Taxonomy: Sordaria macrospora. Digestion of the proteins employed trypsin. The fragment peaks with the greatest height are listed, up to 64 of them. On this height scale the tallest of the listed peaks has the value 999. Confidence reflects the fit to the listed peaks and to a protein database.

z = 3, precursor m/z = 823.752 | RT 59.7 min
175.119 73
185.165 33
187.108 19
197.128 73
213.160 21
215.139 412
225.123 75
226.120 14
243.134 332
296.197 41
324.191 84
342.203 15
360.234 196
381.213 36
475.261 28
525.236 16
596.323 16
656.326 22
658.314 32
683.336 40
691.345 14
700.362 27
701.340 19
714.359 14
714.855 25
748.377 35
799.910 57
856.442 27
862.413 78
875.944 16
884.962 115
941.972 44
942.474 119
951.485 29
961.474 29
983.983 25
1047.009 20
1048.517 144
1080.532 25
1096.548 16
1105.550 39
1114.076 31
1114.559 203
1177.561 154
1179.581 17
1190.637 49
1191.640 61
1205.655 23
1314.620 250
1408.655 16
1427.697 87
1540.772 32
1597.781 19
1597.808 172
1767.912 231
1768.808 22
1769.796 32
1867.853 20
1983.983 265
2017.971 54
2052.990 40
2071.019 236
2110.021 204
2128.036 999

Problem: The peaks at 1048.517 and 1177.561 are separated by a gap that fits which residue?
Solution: A difference of 129.044 is observed; it matches glutamate (E), residue mass 129.043.

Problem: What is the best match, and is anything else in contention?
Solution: ELVGSTDGLGLIHESVNSWDGKR
Probability correct: 99%
Not ruled out: none close

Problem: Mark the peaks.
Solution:
  175.119 y_1
  185.165 int(LV-CO)
  187.108 int(SV)
  213.160 int(LV)
  215.139 a_2
  225.123 b_2-H2O
  243.134 b_2
  324.191 b_3-H2O
  342.203 b_3
  360.234 y_3
  381.213 b_4-H2O
  475.261 y_4
  714.359 y_12++
  748.377 y_6
  862.413 y_7
  875.944 y_16-NH3++
  941.972 y_17++
  961.474 y_8
  983.983 y_18-NH3++
  1048.517 y_9
  1105.550 y_21-NH3++
  1177.561 y_10
  1314.620 y_11
  1427.697 y_12
  1540.772 y_13
  1597.808 y_14
  1767.912 y_16
  1983.983 y_18
  2052.990 y_19-H2O
  2071.019 y_19
  2110.021 b_20
  2128.036 y_20

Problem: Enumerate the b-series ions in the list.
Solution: b2, b3 and b20.